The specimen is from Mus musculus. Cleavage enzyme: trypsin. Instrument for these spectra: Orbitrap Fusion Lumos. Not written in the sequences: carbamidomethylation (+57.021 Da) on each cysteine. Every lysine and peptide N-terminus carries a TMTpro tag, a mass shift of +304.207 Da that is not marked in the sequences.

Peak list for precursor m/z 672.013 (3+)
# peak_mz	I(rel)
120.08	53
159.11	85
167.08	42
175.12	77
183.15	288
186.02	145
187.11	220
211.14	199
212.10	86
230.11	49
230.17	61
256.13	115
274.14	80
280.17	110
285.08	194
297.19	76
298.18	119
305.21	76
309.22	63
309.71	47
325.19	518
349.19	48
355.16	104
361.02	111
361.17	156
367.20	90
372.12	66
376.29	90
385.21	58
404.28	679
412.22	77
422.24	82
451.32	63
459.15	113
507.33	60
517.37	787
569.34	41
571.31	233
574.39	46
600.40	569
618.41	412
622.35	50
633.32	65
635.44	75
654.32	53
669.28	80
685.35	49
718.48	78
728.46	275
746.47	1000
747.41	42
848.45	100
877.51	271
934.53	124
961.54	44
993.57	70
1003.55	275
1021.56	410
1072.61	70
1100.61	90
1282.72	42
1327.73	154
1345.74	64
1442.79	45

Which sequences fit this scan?
* VLTQMGSPLNPISSVS(ph) (98%)

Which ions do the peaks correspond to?
y1 (186.02), y2 (285.08), y3 (372.12), y4 (459.15), y6 (669.28), b1 (404.28), b2 (517.37), b3 (618.41), b4 (746.47), b5 (877.51), b6 (934.53), b7 (1021.56), b10 (1345.74), b11 (1442.79), y2-98 (187.11), y3-98 (274.14), y4-98 (361.17), y6-98 (571.31), y7-98 (685.35), b3-18 (600.40), b4-18 (728.46), b7-18 (1003.55), b8-18 (1100.61), b10-18 (1327.73), a1 (376.29), a4 (718.48), a7 (993.57), int. PL-28 (183.15), int. PL (211.14), int. NP (212.10), int. TQ (230.11), int. SPL-18 (280.17), int. SPL (298.18), int. PLN (325.19), int. PISS (385.21), int. SPLN (412.22), int. PLNP (422.24), int. PLNPIS (622.35), cleaved tag (305.21)

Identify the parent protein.
Mothers against decapentaplegic homolog 5 (Smad5, P97454), residues 450 to 465.